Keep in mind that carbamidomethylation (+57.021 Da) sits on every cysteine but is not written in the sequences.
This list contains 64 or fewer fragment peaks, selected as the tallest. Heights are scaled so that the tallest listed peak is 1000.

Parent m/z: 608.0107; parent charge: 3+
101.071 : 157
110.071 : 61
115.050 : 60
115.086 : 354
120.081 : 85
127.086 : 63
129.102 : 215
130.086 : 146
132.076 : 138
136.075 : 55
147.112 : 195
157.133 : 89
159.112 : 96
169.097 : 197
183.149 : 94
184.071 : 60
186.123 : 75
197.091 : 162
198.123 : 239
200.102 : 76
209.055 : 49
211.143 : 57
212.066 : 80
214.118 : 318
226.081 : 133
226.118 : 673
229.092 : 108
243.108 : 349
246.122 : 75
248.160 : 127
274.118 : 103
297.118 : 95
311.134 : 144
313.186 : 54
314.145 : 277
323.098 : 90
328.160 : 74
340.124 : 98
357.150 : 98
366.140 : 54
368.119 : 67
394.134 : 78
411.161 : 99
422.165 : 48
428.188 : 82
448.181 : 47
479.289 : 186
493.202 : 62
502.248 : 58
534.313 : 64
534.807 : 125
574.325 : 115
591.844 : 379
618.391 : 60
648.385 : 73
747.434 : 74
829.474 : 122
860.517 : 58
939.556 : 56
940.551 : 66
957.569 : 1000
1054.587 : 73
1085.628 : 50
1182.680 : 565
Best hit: VNNQALPQPIERTITK
Estimated probability: 0.99
Also possible: none
Modified residues: none; Formula: C79H136N24O25; Error: -0.3 ppm; Matched intensity: 70%; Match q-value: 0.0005; Neutral mass: 1821.010 Da; Residues the ladder does not order: V1-N2, Q4-A5, R12-I14
Annotation:
- 147.112: y1
- 248.160: y2
- 618.391: y5
- 747.434: y6
- 860.517: y7
- 957.569: y8
- 479.289: y8++
- 1085.628: y9
- 1182.680: y10
- 591.844: y10++
- 648.385: y11++
- 214.118: b2
- 328.160: b3
- 129.102: y1-H2O
- 130.086: y1-NH3
- 939.556: y8-H2O
- 940.551: y8-NH3
- 534.313: y9-H2O++
- 534.807: y9-NH3++
- 197.091: b2-NH3
- 311.134: b3-NH3
- 186.123: a2
- 183.149: internal-LP-CO
- 198.123: internal-PQ-CO
- 200.102: internal-QA
- 211.143: internal-LP
- 226.118: internal-PQ
- 229.092: internal-NN
- 243.108: internal-NQ
- 313.186: internal-QAL
- 314.145: internal-NQA
- 357.150: internal-NNQ
- 428.188: internal-NNQA
- 101.071: imm Q

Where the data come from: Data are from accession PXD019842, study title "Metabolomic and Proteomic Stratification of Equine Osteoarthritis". Species sampled: Equus caballus. Enzyme used for proteolysis: trypsin. The experiment used Q Exactive as its mass spectrometer.